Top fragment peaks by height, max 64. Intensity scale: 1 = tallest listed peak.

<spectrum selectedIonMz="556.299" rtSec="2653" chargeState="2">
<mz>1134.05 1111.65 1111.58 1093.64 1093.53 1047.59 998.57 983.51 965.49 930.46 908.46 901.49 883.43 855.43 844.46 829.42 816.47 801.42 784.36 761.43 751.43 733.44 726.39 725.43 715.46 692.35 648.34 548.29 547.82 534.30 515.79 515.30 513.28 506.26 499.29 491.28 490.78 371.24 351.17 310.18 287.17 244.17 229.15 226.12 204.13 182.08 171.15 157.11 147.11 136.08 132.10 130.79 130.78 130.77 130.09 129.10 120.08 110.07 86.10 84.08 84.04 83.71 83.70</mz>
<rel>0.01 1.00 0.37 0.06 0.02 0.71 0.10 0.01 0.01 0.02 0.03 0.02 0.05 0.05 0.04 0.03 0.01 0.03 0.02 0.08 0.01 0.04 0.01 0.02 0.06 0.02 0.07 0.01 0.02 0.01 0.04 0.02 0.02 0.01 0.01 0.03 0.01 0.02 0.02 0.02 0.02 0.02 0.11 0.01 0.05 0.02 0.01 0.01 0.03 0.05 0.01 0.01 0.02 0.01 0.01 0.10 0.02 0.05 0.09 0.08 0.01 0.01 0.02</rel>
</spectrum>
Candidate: RTYLNLM[Oxidation]GK
Match probability: 0.90
PTMs: oxidation on M7; Elemental formula: C48H82N14O14S; Theoretical neutral mass: 1110.5856 Da; Bonds covered: 5 of 8; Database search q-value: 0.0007
Peak labels:
84.08,imm. K-NH3
86.10,imm. L/I
129.10,y1-H2O
130.09,y1-NH3
136.08,imm. Y
147.11,y1
204.13,y2
287.17,y3-CH4SO
351.17,y3
534.30,b4
648.34,b5
733.44,a6
761.43,b6
844.46,b7-CH4SO
901.49,b8-CH4SO
908.46,b7
965.49,b8

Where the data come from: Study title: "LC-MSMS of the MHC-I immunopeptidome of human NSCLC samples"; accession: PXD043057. The sample originates from Homo sapiens. Sample details: material: lung tumor tissue; clinical group: non-small cell lung carcinoma; extract: MHC class I immunoprecipitation (W6/32), eluted peptides. Enzyme field: none; sample not digested. Acquisition was done on orbitrap.